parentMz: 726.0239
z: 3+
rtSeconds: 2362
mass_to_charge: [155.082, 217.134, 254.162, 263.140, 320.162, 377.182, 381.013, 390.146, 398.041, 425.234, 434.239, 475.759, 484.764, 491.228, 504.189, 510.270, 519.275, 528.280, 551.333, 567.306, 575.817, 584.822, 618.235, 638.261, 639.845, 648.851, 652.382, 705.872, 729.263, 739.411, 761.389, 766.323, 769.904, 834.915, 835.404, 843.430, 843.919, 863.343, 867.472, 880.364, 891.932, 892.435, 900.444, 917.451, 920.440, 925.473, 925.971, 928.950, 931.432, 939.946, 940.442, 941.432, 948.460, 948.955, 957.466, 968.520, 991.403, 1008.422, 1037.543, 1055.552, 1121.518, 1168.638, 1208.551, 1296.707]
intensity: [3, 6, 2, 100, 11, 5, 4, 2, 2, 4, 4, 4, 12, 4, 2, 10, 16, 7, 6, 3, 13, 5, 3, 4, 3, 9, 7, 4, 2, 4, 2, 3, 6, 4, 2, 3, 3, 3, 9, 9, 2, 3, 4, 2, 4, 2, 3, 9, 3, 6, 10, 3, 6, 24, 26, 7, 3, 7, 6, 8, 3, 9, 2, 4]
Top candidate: RPPSITSQTSLQNQM[Oxidation]NGGPF [0.99]
Molecular formula: C91H146N28O32S; Intensity explained: 86%
Fragment assignments: 263.140 -> y(2), 957.466 -> b(18)++, 948.955 -> b(18)-NH3++, 519.275 -> b(10)-H2O++, 575.817 -> b(11)-H2O++, 484.764 -> b(9)++, 320.162 -> y(3), 880.364 -> y(8), 867.472 -> b(8), 1168.638 -> b(11), 648.851 -> b(12)++, 928.950 -> b(17)++, 1055.552 -> b(10), 968.520 -> b(9), 528.280 -> b(10)++, 652.382 -> b(6), 1008.422 -> y(9), 1037.543 -> b(10)-H2O, 551.333 -> b(5), 948.460 -> b(18)-H2O++, 769.904 -> b(14)++, 584.822 -> b(11)++, 377.182 -> y(4), 434.239 -> b(8)++, 900.444 -> b(16)++, 638.261 -> y(6), 1296.707 -> b(12), 425.234 -> b(8)-H2O++, 920.440 -> b(17)-NH3++, 491.228 -> y(5), 475.759 -> b(9)-H2O++, 834.915 -> b(15)-NH3++, 705.872 -> b(13)++, 739.411 -> b(7), 991.403 -> y(9)-NH3, 155.082 -> internal-GP, 766.323 -> y(7), 1121.518 -> y(10), 863.343 -> y(8)-NH3, 843.430 -> b(15)++, 892.435 -> b(16)-NH3++ iso1, 639.845 -> b(12)-H2O++, 504.189 -> internal-NQM[Oxidation]N, 891.932 -> b(16)-NH3++, 1208.551 -> y(11), 761.389 -> b(14)-NH3++, 390.146 -> internal-NQM[Oxidation], 254.162 -> b(2)

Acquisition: The specimen is from Homo sapiens. Acquired with HCD fragmentation.